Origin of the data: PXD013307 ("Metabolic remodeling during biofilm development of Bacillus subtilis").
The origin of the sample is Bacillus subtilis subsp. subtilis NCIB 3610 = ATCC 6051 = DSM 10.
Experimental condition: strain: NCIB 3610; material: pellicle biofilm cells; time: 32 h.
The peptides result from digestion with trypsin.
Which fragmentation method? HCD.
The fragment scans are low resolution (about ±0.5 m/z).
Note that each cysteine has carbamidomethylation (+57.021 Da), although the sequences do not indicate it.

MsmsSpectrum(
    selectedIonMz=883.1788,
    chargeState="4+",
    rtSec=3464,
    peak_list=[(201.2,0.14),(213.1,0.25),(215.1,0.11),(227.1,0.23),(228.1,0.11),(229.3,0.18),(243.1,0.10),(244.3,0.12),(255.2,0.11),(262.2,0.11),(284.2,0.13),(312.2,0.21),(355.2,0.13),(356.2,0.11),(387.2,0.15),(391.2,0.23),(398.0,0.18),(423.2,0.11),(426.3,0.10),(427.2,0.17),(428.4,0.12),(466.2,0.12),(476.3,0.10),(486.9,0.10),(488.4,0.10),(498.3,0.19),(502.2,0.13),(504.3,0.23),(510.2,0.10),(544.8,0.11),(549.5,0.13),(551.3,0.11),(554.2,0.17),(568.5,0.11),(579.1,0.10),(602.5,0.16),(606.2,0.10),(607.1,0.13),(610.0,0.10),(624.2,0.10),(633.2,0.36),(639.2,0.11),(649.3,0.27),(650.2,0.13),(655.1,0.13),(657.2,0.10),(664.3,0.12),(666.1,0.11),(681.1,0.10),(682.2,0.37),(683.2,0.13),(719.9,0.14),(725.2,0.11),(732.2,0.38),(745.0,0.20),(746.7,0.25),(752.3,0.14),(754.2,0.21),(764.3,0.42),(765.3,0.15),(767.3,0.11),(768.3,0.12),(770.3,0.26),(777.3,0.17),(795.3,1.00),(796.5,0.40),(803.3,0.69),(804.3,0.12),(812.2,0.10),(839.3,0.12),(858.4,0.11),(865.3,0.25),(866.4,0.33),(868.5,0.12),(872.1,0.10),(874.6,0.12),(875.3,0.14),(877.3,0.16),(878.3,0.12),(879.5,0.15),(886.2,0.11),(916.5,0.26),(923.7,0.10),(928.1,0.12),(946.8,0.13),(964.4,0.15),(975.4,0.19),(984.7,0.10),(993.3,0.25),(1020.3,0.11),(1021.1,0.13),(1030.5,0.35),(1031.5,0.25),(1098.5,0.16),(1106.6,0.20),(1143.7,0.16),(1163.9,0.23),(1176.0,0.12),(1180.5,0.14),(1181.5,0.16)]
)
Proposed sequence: KEHTACEIELPEPVSNGFPDVDTSIDFDVLR [0.99]
Formula: C154H237N39O54S | Theoretical neutral mass: 3528.6719 Da | Mass error: +4.0 ppm | Bonds covered: 9 of 30 | Neutral mass: 3528.686 Da | Order taken from the database: K1-E9, L10-F18, P19-V21, D22-T23, V29-R31
Fragment annotation: y3 +VLR 387.2, y4 +D 502.2, y5 +F 649.3, y6 +D 764.3, y7 +I 877.3, y8 +S 964.4, y10 +DT 1180.5, b9 1098.5, b18^2 1020.3, y5+i 650.2, y6+i 765.3